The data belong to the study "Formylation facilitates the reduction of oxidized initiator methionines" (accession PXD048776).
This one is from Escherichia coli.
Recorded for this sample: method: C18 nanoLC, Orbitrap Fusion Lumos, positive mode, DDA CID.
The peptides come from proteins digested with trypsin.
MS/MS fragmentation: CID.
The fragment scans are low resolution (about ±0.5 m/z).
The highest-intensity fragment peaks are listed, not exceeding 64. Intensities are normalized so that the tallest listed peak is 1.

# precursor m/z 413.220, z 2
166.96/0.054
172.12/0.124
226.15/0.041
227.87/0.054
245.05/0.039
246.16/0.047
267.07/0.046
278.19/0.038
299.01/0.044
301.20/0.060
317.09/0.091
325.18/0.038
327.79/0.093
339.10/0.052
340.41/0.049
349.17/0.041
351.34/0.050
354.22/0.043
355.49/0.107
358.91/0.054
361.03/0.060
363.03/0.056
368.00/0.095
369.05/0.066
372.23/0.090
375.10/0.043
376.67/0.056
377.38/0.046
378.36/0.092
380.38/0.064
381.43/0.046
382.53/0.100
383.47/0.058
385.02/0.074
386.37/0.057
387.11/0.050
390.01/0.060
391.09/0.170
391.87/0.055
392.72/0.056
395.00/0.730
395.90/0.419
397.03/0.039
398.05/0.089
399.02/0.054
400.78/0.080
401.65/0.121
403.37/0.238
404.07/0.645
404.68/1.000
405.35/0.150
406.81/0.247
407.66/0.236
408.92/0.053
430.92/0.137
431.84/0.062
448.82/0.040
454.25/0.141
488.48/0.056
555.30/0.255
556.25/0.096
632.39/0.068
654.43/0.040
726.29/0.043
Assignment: GNVTHAAR (confidence 99%)
Elemental formula: C33H56N14O11; Backbone bonds with an ion: 5 of 7; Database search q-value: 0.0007; Source protein: Transcriptional regulatory protein QseF (qseF, P0AFU5); Position in protein: 412-419; Protein's organism: Escherichia coli
Marked peaks: 172.12 b2, 246.16 y2, 317.09 y3, 327.79 y6++, 354.22 b4-H2O, 372.23 b4, 404.68 parent-H2O++, 454.25 y4, 555.30 y5, 556.25 y5 isotope, 654.43 y6